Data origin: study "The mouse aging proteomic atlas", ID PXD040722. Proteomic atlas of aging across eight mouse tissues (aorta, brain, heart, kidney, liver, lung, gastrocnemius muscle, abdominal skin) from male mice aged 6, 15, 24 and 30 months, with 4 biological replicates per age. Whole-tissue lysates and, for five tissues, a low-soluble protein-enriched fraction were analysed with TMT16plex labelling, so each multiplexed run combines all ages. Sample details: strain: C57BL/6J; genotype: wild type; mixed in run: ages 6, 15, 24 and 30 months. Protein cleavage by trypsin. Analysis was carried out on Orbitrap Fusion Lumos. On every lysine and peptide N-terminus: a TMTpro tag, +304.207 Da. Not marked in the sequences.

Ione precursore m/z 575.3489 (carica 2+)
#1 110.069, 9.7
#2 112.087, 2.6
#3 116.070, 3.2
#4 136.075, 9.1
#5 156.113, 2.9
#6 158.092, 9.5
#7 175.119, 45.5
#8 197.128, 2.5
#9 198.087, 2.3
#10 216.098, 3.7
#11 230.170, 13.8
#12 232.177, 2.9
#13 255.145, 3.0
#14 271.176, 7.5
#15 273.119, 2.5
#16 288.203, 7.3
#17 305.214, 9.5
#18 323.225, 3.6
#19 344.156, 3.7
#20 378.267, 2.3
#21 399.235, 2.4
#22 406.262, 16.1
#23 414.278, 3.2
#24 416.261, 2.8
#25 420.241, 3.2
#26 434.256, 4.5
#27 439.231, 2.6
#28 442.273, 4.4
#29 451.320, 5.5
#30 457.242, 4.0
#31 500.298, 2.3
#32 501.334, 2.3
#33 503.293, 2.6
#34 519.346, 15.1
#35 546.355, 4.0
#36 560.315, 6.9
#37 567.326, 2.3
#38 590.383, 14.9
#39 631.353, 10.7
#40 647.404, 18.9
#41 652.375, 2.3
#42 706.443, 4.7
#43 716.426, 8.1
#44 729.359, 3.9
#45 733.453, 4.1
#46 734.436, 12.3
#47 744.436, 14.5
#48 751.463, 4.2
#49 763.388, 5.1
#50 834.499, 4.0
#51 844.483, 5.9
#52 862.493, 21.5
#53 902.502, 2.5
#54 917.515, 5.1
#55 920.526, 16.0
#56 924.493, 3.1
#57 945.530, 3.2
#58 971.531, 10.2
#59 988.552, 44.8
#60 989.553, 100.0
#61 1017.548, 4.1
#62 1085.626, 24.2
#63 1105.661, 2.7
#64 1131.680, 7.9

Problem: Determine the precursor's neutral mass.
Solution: Using (m/z − 1.00728) × 2, the mass is 1148.683 Da.

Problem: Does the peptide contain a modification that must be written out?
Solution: Negative.

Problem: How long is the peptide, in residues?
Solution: 8 amino acid residues.

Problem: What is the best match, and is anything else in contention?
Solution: TLAGSQIR
Estimated confidence: firm

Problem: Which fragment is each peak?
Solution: 175.119 -> y1, 288.203 -> y2, 416.261 -> y3, 503.293 -> y4, 560.315 -> y5, 631.353 -> y6, 744.436 -> y7, 406.262 -> b1, 519.346 -> b2, 590.383 -> b3, 647.404 -> b4, 734.436 -> b5, 862.493 -> b6, 158.092 -> y1-NH3, 271.176 -> y2-NH3, 399.235 -> y3-NH3, 501.334 -> b2-H2O, 716.426 -> b5-H2O, 844.483 -> b6-H2O, 378.267 -> a1, 706.443 -> a5, 834.499 -> a6, 198.087 -> internal-AGS-H2O, 216.098 -> internal-AGS, 273.119 -> internal-GSQ, 344.156 -> internal-AGSQ, 112.087 -> imm(R-NH3), 305.214 -> cleaved tag

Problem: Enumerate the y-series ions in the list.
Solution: y1, y2, y3, y4, y5, y6 and y7.

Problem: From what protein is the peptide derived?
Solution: Aldehyde oxidase 1 (Aox1, O54754), residues 342 to 349 (other genes whose proteins hold it: 1).

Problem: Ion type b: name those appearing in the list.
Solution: b1, b2, b3, b4, b5 and b6.